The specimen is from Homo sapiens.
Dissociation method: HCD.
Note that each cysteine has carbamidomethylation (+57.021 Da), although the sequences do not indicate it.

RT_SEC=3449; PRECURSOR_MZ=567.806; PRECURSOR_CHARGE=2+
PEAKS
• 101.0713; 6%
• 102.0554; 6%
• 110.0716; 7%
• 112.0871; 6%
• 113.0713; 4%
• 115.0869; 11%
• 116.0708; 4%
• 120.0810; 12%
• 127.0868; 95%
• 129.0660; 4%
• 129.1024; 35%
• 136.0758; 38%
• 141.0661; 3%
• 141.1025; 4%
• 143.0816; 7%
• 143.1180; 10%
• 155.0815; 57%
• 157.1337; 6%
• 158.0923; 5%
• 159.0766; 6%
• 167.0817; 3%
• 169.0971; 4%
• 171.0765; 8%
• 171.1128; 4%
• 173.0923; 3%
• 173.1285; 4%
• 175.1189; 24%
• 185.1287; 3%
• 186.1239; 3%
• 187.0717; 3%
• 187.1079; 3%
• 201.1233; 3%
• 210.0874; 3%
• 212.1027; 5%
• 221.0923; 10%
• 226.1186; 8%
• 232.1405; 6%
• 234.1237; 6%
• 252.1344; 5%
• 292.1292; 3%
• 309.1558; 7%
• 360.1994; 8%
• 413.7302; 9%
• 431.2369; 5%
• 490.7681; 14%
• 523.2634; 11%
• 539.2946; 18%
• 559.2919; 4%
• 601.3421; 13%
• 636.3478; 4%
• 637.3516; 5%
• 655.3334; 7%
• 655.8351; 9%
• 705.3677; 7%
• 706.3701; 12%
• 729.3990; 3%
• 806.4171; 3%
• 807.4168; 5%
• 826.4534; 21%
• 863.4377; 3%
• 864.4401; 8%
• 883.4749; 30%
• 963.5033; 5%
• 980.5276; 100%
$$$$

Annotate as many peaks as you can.
101.07: Imm-Q; 112.09: Imm-R-NH3; 127.09: a_2; 129.07: AG internal; 143.12: GL-CO internal; 155.08: b_2; 157.13: LA-CO internal; 158.09: y_1-NH3; 171.11: GL internal; 175.12: y_1; 185.13: LA internal; 226.12: PQ internal; 234.12: b_3-H2O; 252.13: b_3; 309.16: b_4; 360.20: y_3; 413.73: y_8 2+; 431.24: y_4; 490.77: y_10 2+; 539.29: y_11 2+; 559.29: precursor-NH3 2+; 601.34: y_6; 729.40: y_7; 826.45: y_8; 883.47: y_9; 963.50: y_10-NH3; 980.53: y_10

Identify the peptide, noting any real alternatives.
1. GPPGPQGLAGQR [firm, 99%]